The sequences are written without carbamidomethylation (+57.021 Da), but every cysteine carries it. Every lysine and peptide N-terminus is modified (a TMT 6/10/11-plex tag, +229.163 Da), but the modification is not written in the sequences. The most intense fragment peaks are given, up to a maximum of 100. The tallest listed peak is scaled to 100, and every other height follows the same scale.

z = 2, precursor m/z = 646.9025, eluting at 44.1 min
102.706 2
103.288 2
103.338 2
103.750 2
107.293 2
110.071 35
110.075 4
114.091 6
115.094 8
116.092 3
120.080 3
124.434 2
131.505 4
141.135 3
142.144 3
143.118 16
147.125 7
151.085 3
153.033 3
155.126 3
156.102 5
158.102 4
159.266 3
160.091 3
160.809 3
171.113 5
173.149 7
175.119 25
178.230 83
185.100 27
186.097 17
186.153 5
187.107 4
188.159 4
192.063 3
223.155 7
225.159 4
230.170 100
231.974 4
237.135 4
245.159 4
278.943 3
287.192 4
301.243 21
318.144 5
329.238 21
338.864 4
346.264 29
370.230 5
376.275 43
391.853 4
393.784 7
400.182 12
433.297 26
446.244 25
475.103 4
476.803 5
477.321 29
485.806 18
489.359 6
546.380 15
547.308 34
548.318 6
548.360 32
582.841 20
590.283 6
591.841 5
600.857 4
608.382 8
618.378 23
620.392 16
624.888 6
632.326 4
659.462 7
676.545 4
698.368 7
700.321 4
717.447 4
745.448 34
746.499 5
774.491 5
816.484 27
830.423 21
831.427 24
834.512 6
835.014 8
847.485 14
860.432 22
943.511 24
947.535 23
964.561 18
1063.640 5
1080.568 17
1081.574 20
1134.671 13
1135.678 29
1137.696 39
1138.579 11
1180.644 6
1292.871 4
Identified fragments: {"y1 +K": 376.28, "y2 +T": 477.32, "y3 +A": 548.36, "y5 +VV": 746.50, "y6 +W[+31.9898]": 964.56, "b1 +V": 329.24, "b2 +W[+31.9898]": 547.31, "b4 +VV": 745.45, "b5 +A": 816.48, "y6-NH3": 947.54, "a1": 301.24, "a3": 618.38, "a4": 717.45, "whole tag": 230.17}
Possible sequences:
* VW[+31.9898]VVATK - very likely
PTMs: dioxidation on W2
Formula: C55[13C]8H103N11[15N]2O15
Theoretical neutral mass: 1291.7906 Da
Matched intensity: 32%
Backbone bonds with an ion: 5 of 6
Protein: Platelet-activating factor acetylhydrolase IB subunit alpha (Pafah1b1, P63004)
Location: 260-266
Observed mass: 1291.790 Da
Residues whose order the peaks leave open: none

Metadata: The material is from Rattus norvegicus. The proteins had been digested by trypsin. Note that the data were acquired on Q Exactive with HCD fragmentation.